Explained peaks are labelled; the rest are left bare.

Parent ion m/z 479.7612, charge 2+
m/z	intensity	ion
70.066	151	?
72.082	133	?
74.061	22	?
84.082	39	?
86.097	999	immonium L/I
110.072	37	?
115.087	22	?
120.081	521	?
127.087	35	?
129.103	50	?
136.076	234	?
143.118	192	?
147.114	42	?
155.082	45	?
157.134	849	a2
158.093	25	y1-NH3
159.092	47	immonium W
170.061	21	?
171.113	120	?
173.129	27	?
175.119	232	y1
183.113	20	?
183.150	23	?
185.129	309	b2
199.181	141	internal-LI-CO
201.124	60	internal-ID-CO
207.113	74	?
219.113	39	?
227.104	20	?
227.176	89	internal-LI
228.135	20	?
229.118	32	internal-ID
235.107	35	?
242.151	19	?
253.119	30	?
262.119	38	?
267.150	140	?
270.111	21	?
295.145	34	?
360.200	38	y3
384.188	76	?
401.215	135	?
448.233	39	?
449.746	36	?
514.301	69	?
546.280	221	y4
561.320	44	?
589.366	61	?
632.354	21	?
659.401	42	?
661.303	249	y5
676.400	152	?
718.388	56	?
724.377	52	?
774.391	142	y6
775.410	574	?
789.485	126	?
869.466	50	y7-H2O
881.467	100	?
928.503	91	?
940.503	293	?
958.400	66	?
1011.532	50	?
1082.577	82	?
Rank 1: ALIDWNAR, 0.99
Formula: C43H67N13O12 | Calculated monoisotopic mass: 957.5032 Da | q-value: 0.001 | Organism: Sordaria macrospora

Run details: Organism of origin: Sordaria macrospora. Proteins were digested with trypsin. Spectrometer: Q Exactive HF. These are deconvoluted peaks, so an ion of higher charge, the precursor included, can appear at its 1+ m/z.